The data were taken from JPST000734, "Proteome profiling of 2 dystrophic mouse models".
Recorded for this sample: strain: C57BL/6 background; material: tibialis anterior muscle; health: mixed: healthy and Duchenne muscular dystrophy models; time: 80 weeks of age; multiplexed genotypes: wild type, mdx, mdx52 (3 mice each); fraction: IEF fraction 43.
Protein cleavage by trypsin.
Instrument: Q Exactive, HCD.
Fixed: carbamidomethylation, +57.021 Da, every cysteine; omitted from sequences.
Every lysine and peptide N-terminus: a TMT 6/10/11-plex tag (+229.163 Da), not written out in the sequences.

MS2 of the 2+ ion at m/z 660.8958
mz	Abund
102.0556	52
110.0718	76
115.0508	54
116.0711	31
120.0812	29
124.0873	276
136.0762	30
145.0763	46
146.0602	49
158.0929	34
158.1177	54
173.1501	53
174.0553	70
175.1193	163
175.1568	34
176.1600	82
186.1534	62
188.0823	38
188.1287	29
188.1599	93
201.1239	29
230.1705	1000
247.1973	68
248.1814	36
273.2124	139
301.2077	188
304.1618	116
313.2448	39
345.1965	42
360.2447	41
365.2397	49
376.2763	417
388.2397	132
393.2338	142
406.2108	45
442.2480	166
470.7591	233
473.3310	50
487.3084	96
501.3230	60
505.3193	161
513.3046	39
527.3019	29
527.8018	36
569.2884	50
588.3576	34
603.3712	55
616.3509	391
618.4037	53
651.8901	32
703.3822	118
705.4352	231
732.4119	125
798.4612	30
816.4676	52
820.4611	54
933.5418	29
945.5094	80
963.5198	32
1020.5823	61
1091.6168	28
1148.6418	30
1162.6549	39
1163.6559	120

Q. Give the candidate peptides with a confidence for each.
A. ASLDSLEK, 0.99

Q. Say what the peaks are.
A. y1 = 376.2763, y2 = 505.3193, y3 = 618.4037, y4 = 705.4352, y5 = 820.4611, y6 = 933.5418, y7 = 1020.5823, b1 = 301.2077, b2 = 388.2397, b3 = 501.3230, b4 = 616.3509, b5 = 703.3822, b6 = 816.4676, b7 = 945.5094, y2-18 = 487.3084, b6-18 = 798.4612, a1 = 273.2124, a2 = 360.2447, a3 = 473.3310, a4 = 588.3576, precursor-18^2+ = 651.8901, imm(E) = 102.0556, tag ion = 230.1705